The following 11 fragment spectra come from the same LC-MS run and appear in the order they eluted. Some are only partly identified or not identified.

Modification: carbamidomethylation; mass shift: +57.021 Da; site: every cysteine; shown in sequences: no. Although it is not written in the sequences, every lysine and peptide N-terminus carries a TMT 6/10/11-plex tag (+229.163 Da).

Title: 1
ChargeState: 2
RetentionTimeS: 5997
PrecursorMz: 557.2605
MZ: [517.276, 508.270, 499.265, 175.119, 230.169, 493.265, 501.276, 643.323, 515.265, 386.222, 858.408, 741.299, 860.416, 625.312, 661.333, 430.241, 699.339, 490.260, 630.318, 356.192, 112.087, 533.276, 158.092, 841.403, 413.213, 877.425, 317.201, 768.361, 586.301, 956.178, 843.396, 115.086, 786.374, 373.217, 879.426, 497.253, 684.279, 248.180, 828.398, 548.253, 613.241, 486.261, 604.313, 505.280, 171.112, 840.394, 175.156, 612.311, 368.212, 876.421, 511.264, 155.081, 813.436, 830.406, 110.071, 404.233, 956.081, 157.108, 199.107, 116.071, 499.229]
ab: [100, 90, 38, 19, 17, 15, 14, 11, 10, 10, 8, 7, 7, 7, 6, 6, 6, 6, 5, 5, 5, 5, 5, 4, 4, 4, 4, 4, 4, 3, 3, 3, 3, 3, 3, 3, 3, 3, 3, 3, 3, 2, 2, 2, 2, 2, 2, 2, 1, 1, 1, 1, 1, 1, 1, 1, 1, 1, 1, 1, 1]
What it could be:
  SS[Phospho]EAGPTR (0.99)
Chemical formula: C39[13C]4H74N12[15N]O19P | Monoisotopic mass: 1112.5066 Da | Share of listed intensity explained: 49% | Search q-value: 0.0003 | From protein: Uncharacterized protein (CHLRE_14g612250v5, A0A2K3CXB9)
Fragment ions:
112.087,immonium R-17
155.081,int(GP)
157.108,y1-18
158.092,y1-17
171.112,int(PT-28)
175.119,y1
199.107,int(PT)
230.169,intact tag
317.201,b1
356.192,y3-17
373.217,y3
386.222,b2-98
413.213,y4-17
430.241,y4
501.276,y5
508.270,parent-98(2+)
515.265,b3-98
548.253,parent-18(2+)
586.301,b4-98
612.311,y6-18
613.241,b3
630.318,y6
643.323,b5-98
684.279,b4
699.339,y7-98
741.299,b5

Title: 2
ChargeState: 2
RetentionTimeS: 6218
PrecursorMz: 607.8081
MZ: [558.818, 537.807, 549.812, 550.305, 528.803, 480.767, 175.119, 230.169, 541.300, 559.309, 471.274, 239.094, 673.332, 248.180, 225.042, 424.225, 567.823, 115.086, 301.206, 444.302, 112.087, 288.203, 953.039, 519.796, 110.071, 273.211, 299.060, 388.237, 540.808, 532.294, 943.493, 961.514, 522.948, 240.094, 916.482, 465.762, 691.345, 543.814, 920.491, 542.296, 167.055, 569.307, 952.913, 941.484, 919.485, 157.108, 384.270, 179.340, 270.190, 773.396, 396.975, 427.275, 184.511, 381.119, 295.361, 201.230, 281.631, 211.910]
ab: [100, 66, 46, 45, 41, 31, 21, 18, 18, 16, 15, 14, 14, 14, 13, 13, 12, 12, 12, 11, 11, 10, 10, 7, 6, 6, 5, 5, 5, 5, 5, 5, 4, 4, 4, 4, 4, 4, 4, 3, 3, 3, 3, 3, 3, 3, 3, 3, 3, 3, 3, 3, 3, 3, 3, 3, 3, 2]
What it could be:
  ASTS[Phospho]DRLR (0.80)
  AST[Phospho]SDRLR (0.15)
From protein: Nephrocystin 3-like N-terminal domain-containing protein (CHLRE_06g256600v5, A0A2K3DMC9)
Fragment ions under the best match:
112.087,immonium R-17
157.108,y1-18
175.119,y1
230.169,intact tag
270.190,y2-18
273.211,a1
288.203,y2
301.206,b1
388.237,b2
427.275,y3-17
444.302,y3
471.274,b3-18
542.296,y4-17
558.818,parent-98(2+)
673.332,b5-98

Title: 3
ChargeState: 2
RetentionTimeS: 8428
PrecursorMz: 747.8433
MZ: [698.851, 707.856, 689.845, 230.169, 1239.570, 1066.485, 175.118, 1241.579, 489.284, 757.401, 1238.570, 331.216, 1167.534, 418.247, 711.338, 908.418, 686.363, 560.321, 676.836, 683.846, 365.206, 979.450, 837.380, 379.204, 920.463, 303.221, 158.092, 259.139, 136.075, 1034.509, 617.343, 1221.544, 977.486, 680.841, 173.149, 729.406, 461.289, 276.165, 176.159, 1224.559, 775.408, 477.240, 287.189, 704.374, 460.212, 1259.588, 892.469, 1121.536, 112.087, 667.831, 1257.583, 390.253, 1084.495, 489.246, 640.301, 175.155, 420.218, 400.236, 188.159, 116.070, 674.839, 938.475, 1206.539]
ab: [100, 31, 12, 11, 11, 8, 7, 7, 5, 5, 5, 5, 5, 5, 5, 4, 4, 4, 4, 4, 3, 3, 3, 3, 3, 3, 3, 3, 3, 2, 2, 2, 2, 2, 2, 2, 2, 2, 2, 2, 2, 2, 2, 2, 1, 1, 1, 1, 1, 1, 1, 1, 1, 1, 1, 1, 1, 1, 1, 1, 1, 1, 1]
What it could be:
  TSAAGS[Phospho]AYGGSTR (0.99)
Chemical formula: C55[13C]4H97N17[15N]O25P | Monoisotopic mass: 1493.6714 Da | Share of listed intensity explained: 63% | From protein: Uncharacterized protein (CHLRE_09g389150v5, A0A2K3DDM6)
Fragment ions:
112.087,immonium R-17
136.075,immonium Y
158.092,y1-17
175.118,y1
230.169,intact tag
259.139,y2-17
276.165,y2
303.221,a1
331.216,b1
390.253,a2
400.236,b2-18
418.247,b2
420.218,y4
460.212,y5-17
461.289,a3
477.240,y5
489.284,b3
560.321,b4
617.343,b5
640.301,y6
686.363,b6-98
698.851,parent-98(2+)
711.338,y7
757.401,b7-98
908.418,y10-98
920.463,b8-98
977.486,b9-98
979.450,y11-98
1034.509,b10-98
1066.485,y12-98
1121.536,b11-98

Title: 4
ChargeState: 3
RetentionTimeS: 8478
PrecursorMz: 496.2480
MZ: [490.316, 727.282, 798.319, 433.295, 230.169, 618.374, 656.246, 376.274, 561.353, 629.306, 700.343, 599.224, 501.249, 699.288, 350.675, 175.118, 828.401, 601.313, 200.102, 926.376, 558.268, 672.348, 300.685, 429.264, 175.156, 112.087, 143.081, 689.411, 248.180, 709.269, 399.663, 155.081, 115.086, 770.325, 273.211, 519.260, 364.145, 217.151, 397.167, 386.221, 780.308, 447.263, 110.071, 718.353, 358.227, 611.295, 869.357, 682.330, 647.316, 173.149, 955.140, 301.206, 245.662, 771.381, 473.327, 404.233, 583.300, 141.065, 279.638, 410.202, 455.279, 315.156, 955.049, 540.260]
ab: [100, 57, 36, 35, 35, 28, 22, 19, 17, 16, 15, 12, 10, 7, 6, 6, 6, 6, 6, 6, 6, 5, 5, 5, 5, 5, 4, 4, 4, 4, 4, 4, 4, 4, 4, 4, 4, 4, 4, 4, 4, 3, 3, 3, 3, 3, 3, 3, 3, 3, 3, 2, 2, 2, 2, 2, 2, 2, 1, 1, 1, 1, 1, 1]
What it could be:
  S[Phospho]SDGAAAGAGGK (0.70)
  SS[Phospho]DGAAAGAGGK (0.25)
Fragment ions under the best match:
115.086,int(AA-28)
143.081,int(AA)
200.102,int(GAA)
217.151,y2(2+)
230.169,intact tag
245.662,y3(2+)
376.274,y1
386.221,b2-98
397.167,b1
433.295,y2
490.316,y3
501.249,b3-98
558.268,b4-98
561.353,y4
599.224,b3
618.374,y5
629.306,b5-98
656.246,b4
689.411,y6
699.288,a5
700.343,b6-98
709.269,b5-18
727.282,b5
770.325,a6
771.381,b7-98
780.308,b6-18
798.319,b6
828.401,b8-98
869.357,b7
926.376,b8

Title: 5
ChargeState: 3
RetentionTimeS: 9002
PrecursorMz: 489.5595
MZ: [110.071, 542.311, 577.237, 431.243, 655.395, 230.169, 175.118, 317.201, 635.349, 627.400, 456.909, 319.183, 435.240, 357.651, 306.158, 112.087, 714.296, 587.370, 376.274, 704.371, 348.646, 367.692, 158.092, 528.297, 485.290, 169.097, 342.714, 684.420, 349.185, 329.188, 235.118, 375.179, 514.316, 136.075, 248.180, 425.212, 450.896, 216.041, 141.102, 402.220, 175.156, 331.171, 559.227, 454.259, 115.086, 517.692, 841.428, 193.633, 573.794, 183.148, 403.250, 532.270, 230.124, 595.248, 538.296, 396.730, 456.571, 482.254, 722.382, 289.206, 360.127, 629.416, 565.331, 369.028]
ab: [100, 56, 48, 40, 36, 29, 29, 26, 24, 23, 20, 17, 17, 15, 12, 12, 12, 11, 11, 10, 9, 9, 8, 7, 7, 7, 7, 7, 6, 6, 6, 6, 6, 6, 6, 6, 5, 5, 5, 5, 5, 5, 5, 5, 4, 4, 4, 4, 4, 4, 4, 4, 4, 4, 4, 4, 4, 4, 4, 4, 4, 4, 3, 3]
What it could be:
  SPAGLHSDS[Phospho]MR (0.85)
  SPAGLHS[Phospho]DSMR (0.15)
Chemical formula: C54[13C]4H97N17[15N]O22PS | Monoisotopic mass: 1465.6588 Da | Share of listed intensity explained: 63% | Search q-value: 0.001 | From protein: Fibrocystin-L (CHLRE_07g340450v5, A0A2K3DKH4)
Fragment ions under the best match:
110.071,immonium H
112.087,immonium R-17
141.102,int(PA-28)
158.092,y1-17
169.097,int(PA)
175.118,y1
230.169,intact tag
289.206,a1
306.158,y2
317.201,b1
357.651,y6-98(2+)
375.179,y3-98
396.730,b6(2+)
431.243,b7-18(2+)
485.290,b3
514.316,a4
532.270,b9-98(2+)
542.311,b4
577.237,y5-98
627.400,a5
655.395,b5
714.296,y6-98

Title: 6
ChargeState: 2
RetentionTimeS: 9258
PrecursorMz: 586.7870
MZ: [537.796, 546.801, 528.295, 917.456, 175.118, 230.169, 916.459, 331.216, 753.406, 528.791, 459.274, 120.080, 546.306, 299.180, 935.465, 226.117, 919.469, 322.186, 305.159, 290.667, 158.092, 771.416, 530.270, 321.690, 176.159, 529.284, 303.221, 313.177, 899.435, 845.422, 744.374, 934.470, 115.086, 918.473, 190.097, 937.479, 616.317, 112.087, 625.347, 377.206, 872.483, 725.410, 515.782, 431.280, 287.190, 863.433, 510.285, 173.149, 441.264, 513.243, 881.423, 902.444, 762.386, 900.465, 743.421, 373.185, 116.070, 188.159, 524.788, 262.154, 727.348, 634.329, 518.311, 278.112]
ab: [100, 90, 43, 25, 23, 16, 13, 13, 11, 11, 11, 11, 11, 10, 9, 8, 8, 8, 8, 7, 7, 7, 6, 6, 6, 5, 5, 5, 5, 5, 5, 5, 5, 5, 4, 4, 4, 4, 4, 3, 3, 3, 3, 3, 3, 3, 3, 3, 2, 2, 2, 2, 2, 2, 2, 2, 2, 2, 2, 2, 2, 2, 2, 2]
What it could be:
  TQS[Phospho]PQFR (0.99)
Chemical formula: C45[13C]4H79N13[15N]O17P | Monoisotopic mass: 1171.5590 Da | Share of listed intensity explained: 50% | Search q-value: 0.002 | From protein: Uridine kinase (CHLRE_16g681850v5, A0A2K3CV13)
Fragment ions:
112.087,immonium R-17
120.080,immonium F
158.092,y1-17
175.118,y1
226.117,int(PQ)
230.169,intact tag
303.221,a1
305.159,y2-17
322.186,y2
331.216,b1
373.185,int(PQF)
431.280,a2
441.264,b2-18
459.274,b2
528.295,b3-98
530.270,y4-17
537.796,parent-98(2+)
616.317,y5-98
625.347,b4-98
744.374,y6-98
753.406,b5-98
900.465,b6-98

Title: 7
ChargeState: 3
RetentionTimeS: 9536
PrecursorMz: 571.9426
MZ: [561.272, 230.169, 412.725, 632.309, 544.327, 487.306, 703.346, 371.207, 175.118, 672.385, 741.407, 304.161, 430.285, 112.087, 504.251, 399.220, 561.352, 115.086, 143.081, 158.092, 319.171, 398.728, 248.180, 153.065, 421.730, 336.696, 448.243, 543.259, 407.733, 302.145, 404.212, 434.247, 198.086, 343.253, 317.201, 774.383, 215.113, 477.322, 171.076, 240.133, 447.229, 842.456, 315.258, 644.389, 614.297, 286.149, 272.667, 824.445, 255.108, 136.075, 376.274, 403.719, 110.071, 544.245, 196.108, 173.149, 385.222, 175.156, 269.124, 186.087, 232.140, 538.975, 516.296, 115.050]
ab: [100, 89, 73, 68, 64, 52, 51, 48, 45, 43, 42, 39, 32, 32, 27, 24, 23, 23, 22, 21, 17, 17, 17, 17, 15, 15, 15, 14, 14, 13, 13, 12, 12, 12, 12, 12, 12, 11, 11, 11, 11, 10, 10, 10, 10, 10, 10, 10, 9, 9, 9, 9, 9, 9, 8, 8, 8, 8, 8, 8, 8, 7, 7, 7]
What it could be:
  SLGGQS[Phospho]TAAAGGGASGR (0.85)
  SLGGQST[Phospho]AAAGGGASGR (0.10)
Chemical formula: C62[13C]4H114N22[15N]O28P | Monoisotopic mass: 1712.8046 Da | Share of listed intensity explained: 61% | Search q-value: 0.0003
Fragment ions under the best match:
112.087,immonium R-17
115.050,int(GG)
115.086,int(AA-28)
143.081,int(AA)
158.092,y1-17
175.118,y1
186.087,int(GQ)
215.113,y2-17
230.169,intact tag
232.140,y2
302.145,y3-17
317.201,b1
319.171,y3
430.285,b2
447.229,y5
487.306,b3
504.251,y6
543.259,y7-18
544.245,y7-17
544.327,b4
561.272,y7
614.297,y8-18
632.309,y8
644.389,a5
672.385,b5
703.346,y9
741.407,b6-98
774.383,y10
842.456,b7-98

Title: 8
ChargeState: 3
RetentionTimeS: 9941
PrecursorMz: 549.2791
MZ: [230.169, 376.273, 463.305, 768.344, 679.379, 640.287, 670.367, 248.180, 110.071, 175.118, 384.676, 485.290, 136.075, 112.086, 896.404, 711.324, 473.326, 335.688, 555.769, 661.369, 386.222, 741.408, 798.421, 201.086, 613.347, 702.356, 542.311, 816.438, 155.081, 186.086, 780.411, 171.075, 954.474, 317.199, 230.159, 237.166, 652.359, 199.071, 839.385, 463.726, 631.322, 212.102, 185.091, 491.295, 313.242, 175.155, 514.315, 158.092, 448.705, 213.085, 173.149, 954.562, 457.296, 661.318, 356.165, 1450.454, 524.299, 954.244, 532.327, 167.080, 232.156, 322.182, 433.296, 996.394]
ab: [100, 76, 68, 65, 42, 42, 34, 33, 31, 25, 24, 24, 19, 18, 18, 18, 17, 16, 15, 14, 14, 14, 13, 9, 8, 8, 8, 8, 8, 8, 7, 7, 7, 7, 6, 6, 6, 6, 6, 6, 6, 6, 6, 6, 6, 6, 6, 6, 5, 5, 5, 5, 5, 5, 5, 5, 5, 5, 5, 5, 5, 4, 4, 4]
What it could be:
  SS[Phospho]VGAGAGAESSK (0.95)
Chemical formula: C59[13C]8H115N16[15N]2O27P | Monoisotopic mass: 1644.8126 Da | Share of listed intensity explained: 61% | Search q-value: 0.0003 | From protein: Uncharacterized protein (CHLRE_04g216000v5, A0A2K3DTQ6)
Fragment ions:
186.086,int(GAG)
201.086,int(AE)
230.169,intact tag
232.156,y2(2+)
317.199,b1
376.273,y1
386.222,b2-98
463.305,y2
485.290,b3-98
532.327,y3-18
542.311,b4-98
613.347,b5-98
640.287,b4
661.369,y4-18
670.367,b6-98
679.379,y4
711.324,b5
741.408,b7-98
768.344,b6
798.421,b8-98
839.385,b7
896.404,b8

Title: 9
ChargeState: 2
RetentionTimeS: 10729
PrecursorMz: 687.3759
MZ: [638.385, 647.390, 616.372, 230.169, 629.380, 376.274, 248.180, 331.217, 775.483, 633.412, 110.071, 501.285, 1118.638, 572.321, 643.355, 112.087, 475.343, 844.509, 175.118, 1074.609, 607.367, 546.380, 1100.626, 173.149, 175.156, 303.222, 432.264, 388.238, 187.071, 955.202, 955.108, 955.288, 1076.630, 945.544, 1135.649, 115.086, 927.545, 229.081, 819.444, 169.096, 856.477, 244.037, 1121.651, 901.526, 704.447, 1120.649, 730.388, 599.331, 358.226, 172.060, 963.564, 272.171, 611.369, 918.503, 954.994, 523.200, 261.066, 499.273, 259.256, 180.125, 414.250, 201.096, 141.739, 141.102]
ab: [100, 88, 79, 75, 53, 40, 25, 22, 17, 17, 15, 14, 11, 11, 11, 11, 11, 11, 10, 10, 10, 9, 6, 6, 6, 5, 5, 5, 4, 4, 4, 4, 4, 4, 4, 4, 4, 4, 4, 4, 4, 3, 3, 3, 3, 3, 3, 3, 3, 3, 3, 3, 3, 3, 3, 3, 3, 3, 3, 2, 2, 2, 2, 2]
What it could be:
  TTS[Phospho]AASAVK (0.99)
Chemical formula: C50[13C]8H103N12[15N]2O21P | Monoisotopic mass: 1372.7369 Da | Share of listed intensity explained: 45% | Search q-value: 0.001 | From protein: EF-hand domain-containing protein (CHLRE_07g334450v5, A0A2K3DK57)
Fragment ions:
230.169,intact tag
303.222,a1
331.217,b1
376.274,y1
414.250,b2-18
432.264,b2
475.343,y2
501.285,b3-98
546.380,y3
572.321,b4-98
633.412,y4
638.385,parent-98(2+)
643.355,b5-98
704.447,y5
730.388,b6-98
775.483,y6
844.509,y7-98

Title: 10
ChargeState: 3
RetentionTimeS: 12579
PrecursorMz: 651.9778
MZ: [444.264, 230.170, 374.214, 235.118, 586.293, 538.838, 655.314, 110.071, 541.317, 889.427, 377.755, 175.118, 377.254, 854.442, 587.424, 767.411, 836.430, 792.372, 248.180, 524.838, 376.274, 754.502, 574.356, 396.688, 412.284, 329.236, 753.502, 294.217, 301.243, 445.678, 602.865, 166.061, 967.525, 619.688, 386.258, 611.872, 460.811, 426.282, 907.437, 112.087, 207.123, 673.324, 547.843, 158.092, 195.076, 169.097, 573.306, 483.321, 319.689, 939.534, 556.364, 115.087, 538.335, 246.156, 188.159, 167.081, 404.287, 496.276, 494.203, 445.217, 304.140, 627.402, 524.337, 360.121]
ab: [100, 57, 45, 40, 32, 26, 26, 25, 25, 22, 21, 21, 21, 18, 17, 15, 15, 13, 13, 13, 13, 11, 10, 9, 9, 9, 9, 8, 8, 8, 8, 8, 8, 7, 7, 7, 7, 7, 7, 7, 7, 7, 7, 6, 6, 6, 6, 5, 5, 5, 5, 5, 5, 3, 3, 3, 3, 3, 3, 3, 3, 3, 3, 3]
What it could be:
  VDPPESLPHS[Phospho]PDGAAR (0.99)
Chemical formula: C78[13C]4H130N22[15N]O30P | Monoisotopic mass: 1952.9196 Da | Share of listed intensity explained: 63% | From protein: EF-hand domain-containing protein (CHLRE_17g735750v5, A0A2K3CRD3)
Fragment ions:
110.071,immonium H
112.087,immonium R-17
158.092,y1-17
175.118,y1
207.123,int(PH-28)
230.170,intact tag
235.118,int(PH)
246.156,y2
301.243,a1
329.236,b1
374.214,y4
396.688,y8-98(2+)
444.264,b2
445.217,y9-98(2+)
445.678,y8(2+)
494.203,y9(2+)
541.317,b3
586.293,y6
655.314,y7-98
767.411,b5
792.372,y8-98
836.430,b6-18
854.442,b6
889.427,y9-98
939.534,a7
967.525,b7

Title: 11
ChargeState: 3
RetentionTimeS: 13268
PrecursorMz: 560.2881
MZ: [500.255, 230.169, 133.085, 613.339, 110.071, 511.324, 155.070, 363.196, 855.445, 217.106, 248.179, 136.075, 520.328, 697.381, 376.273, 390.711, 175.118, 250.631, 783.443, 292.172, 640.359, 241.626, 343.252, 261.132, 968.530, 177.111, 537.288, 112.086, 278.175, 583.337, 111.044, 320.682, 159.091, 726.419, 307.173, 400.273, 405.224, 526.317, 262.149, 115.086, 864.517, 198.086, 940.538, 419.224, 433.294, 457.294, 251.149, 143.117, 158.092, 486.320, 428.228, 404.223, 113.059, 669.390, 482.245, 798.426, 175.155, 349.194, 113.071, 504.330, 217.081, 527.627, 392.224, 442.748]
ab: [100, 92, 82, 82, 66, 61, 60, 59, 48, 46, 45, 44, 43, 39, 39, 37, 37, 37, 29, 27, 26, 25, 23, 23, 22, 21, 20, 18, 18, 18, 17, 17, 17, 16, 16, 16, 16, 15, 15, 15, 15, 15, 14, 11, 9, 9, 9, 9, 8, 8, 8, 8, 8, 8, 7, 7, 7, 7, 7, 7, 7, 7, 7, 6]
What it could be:
  LGGS[Phospho]GGGTGLLHTSR (0.99)
Chemical formula: C64[13C]4H117N21[15N]O25P | Monoisotopic mass: 1677.8402 Da | Share of listed intensity explained: 52% | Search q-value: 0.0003 | From protein: Uncharacterized protein (CHLRE_11g468900v5, A0A2K3D867)
Fragment ions:
110.071,immonium H
112.086,immonium R-17
158.092,y1-17
175.118,y1
230.169,intact tag
241.626,y4-18(2+)
250.631,y4(2+)
251.149,int(LH)
262.149,y2
307.173,y5(2+)
343.252,b1
363.196,y3
392.224,y7(2+)
400.273,b2
442.748,y8(2+)
457.294,b3
482.245,y4-18
500.255,y4
526.317,b4-98
527.627,parent-98(3+)
583.337,b5-98
613.339,y5
640.359,b6-98
697.381,b7-98
726.419,y6
783.443,y7
798.426,b8-98
855.445,b9-98
968.530,b10-98

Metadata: The biological source of the sample is Chlamydomonas reinhardtii. The study asks how the kinase CDKL5 (LF5) is activated by LF2 and how its loss changes cilia in Chlamydomonas. Purified flagella from wild type and lf5 mutant cells, along with CDKL5 mutant and rescued strains, were compared by TMT-labelled proteomics and phosphoproteomics. Each run holds a TMT mix of several strains. Conditions of this sample: method: TMT 6-plex, Q Exactive Plus. Enzyme used for proteolysis: trypsin. Ion dissociation was performed by HCD.